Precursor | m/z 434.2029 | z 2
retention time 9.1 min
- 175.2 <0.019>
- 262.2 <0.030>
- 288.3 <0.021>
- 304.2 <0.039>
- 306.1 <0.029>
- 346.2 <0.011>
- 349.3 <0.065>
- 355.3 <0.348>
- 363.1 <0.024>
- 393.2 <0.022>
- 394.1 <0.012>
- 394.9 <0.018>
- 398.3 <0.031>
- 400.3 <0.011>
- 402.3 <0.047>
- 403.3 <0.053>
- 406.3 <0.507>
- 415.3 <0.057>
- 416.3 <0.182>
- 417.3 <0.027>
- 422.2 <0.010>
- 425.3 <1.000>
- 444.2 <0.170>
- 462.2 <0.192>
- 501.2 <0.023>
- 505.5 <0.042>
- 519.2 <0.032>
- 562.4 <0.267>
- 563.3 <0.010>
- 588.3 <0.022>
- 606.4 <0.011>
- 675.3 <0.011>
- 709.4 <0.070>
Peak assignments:
- 175.2: y1
- 262.2: y2
- 349.3: y3
- 406.3: y4
- 505.5: y5
- 562.4: y6
- 709.4: y7
- 355.3: y7++
- 306.1: b3
- 363.1: b4
- 462.2: b5
- 519.2: b6
- 606.4: b7
- 288.3: b3-H2O
- 444.2: b5-H2O
- 501.2: b6-H2O
- 588.3: b7-H2O
- 425.3: p-H2O++
- 563.3: y6 iso1
Peptide call: GTM[Oxidation]GVGSSR (high)
Chemical formula: C32H58N12O14S
Share of listed intensity explained: 84%
Bond coverage: 7 of 8
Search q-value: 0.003
Measured neutral mass: 866.391 Da
Order not shown by the fragments: G1-T2

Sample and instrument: The study examines how the marine verrucomicrobium Lentimonas sp. CC4 degrades complex sulfated fucans from brown algae using a large plasmid carrying many glycoside hydrolases and sulfatases. Proteomes were compared across cultures grown in minimal medium on different carbon sources (iota-carrageenan, galactose, fucose, and sulfated fucans from two algae), in triplicate. Sample conditions: organism: Lentimonas sp; material: cells; extract: soluble proteins, in-gel tryptic digest. Digestion protease: trypsin. Data were collected with CID fragmentation on LTQ Orbitrap. Fragments were measured at unit resolution, so match them within 0.5 m/z.